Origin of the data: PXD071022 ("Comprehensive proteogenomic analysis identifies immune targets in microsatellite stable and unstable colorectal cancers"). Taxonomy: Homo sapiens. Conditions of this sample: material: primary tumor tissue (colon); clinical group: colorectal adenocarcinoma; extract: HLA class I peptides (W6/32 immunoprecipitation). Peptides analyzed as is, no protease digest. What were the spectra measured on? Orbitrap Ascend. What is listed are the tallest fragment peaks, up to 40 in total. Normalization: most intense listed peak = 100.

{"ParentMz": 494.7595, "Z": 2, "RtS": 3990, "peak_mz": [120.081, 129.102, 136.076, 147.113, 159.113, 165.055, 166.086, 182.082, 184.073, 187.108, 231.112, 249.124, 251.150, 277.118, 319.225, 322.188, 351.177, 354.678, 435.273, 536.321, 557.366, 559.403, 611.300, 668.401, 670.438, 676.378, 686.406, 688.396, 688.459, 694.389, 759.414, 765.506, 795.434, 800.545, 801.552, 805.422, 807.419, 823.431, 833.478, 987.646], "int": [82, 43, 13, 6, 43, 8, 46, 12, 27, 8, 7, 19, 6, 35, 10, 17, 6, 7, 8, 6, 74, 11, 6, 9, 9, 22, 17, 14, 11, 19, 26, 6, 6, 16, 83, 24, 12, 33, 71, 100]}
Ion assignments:
120.081  immonium F
166.086  y1
277.118  y2-H2O
823.431  b8
805.422  b8-H2O
676.378  b7-H2O
694.389  b7
322.188  b3
435.273  b4
795.434  a8
536.321  b5
Leading candidate: LAHLTGTEF
How sure: near certain
PTMs: none; Elemental formula: C45H69N11O14; Error: +1.9 ppm; Matched intensity: 31%; Bonds covered: 5 of 8; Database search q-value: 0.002; Source protein: PDZ and LIM domain protein 7 (PDLIM7, Q9NR12); Protein positions: 170-178; Organism: Homo sapiens; Observed mass: 987.504 Da; Order not fixed by the main ion series: L1-H3, G6-T7